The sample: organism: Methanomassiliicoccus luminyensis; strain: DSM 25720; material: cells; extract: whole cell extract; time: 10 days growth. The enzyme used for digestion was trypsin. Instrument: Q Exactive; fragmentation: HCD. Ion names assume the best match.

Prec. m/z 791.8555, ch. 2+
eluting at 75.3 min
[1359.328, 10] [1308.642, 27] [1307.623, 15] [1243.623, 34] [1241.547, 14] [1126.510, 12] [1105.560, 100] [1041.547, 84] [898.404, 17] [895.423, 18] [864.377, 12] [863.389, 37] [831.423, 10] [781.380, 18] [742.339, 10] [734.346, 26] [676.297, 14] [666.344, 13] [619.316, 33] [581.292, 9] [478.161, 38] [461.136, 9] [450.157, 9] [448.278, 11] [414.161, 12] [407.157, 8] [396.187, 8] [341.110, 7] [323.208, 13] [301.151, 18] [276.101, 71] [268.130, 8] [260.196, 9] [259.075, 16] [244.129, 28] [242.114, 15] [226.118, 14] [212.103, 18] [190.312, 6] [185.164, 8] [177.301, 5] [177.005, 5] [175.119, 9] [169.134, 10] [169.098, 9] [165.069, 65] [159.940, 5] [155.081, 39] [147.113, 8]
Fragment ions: 147.113 y1 +K, 260.196 y2 +I, 448.278 y4 +ST, 666.344 y6 +AM[Oxidation], 781.380 y7 +D, 895.423 y8 +N, 1105.560 y10 +PL, 1307.623 y12 +SD, 276.101 b2 +M[Oxidation]Q, 478.161 b4 +SD, 831.423 y8-CH4SO, 1243.623 y12-CH4SO, 212.103 b2-CH4SO, 259.075 b2-NH3, 414.161 b4-CH4SO, 461.136 b4-NH3, 407.157 internal AM[Oxidation]ST
Putative peptide: M[Oxidation]QSDPLNDAM[Oxidation]STIK (firm, 99%)
Modified residues: oxidation on M1 and oxidation on M10 | Matched intensity: 41% | Bond coverage: 8 of 13 | Residues whose order the peaks leave open: M1-Q2, S3-D4, P5-L6, A9-M10, S11-T12